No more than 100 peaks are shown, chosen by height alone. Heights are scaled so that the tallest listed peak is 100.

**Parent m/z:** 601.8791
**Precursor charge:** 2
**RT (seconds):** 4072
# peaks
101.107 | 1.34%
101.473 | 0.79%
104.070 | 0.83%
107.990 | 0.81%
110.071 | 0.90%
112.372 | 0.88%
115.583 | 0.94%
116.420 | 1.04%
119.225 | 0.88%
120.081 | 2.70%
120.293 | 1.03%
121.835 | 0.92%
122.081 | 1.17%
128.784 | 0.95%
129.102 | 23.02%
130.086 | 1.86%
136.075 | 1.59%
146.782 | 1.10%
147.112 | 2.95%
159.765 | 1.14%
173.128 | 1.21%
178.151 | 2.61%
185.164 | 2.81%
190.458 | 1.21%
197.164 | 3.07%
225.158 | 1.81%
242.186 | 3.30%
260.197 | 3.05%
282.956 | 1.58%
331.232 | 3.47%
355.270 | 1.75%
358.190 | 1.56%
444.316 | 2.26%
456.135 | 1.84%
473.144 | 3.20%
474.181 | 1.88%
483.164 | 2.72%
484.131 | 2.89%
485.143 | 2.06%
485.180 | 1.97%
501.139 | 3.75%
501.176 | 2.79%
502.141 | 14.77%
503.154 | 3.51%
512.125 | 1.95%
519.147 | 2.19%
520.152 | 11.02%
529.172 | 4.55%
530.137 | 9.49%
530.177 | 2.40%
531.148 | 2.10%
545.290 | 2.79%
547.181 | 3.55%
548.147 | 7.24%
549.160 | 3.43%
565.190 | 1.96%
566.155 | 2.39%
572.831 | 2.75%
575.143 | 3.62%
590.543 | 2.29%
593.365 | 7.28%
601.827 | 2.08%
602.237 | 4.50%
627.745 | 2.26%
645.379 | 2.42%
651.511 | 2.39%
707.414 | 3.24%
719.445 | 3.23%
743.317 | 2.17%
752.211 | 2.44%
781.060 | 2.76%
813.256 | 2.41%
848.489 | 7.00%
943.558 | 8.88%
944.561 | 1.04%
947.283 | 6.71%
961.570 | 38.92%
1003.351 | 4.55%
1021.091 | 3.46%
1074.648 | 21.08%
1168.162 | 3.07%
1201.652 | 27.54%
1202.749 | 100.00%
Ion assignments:
  147.11 y1 +K
  260.20 y2 +L
  331.23 y3 +A
  444.32 y4 +L
  719.45 y6 +FQ
  848.49 y7 +E
  961.57 y8 +L
  1074.65 y9 +L
  242.19 b2 +KL
  355.27 b3 +L
  943.56 b8
  129.10 y1-H2O
  130.09 y1-NH3
  225.16 b2-NH3
  101.11 a1
  593.37 prec-NH3^2
  1202.75 prec
  120.08 Imm-F
  944.56 b8 M+1
Peptide call: KLLEFQLALK (very strong)
Modified residues: none; Chemical formula: C58H99N13O14; Theoretical neutral mass: 1201.7434 Da; Precursor error: +0.2 ppm; Explained intensity: 53%; Protein's organism: Homo sapiens; Precursor neutral mass: 1201.744 Da

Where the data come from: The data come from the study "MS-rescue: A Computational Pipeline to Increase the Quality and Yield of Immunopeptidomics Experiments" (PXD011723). The sample material stems from Homo sapiens. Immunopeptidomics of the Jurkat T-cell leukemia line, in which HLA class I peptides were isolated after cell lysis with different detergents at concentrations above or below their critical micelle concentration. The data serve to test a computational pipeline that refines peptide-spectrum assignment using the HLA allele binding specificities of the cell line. Keep in mind that nobody digested this sample with a protease before measuring it. Tandem mass spectra were obtained on Orbitrap Fusion Lumos.